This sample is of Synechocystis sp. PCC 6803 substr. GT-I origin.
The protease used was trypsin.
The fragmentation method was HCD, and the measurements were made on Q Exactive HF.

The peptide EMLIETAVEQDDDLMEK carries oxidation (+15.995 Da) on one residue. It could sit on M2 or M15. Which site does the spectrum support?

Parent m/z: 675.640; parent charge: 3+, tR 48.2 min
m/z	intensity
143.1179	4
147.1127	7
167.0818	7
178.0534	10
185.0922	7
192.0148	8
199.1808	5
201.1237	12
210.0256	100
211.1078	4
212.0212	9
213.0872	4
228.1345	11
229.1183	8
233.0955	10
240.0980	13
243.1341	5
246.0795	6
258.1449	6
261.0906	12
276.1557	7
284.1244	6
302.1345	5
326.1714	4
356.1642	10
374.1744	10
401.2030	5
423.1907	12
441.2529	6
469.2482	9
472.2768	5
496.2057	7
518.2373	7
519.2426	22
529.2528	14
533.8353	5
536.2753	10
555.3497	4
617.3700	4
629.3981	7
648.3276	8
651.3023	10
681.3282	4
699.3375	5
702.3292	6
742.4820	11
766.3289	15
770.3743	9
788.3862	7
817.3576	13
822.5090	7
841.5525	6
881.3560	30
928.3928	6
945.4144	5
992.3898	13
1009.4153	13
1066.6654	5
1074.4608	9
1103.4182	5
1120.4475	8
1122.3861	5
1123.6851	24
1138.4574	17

The modification resides on M15; written in full, EMLIETAVEQDDDLM(ox)EK. For y6 at 766.3289, y7 at 881.3560 and y9 at 1138.4574, M15 gives a match and placement on M2 gives none.

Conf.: 99%
Fragment ions: y7 (881.3560), y9 (1138.4574), y6 (766.3289), y8 (1009.4153), y7-CH4SO (817.3576), y8-NH3 (992.3898), b2 (261.0906), y3 (423.1907), VE-CO internal (201.1237), y4 (536.2753), b3-H2O (356.1642), a2 (233.0955), b3 (374.1744), y5 (651.3023), b7-H2O (770.3743), y9-CH4SO (1074.4608), b4-H2O (469.2482), y9-H2O (1120.4475), VE internal (229.1183), y1 (147.1127), b7 (788.3862), y8-H2O^2 (496.2057), y2 (276.1557), ETA-H2O internal (284.1244), y2-H2O (258.1449), y6-CH4SO (702.3292), IE internal (243.1341), y8-CH4SO (945.4144), b6-H2O (699.3375), y4-CH4SO (472.2768), ETAV internal (401.2030), ETA internal (302.1345), VE-H2O internal (211.1078)
Likely also present: VQGPQVLLQQLK, charge 2, m/z 675.91; its peaks: b2 (228.1345), y5 (629.3981), y6 (742.4820), y7 (841.5525), y9 (1066.6654), y10 (1123.6851)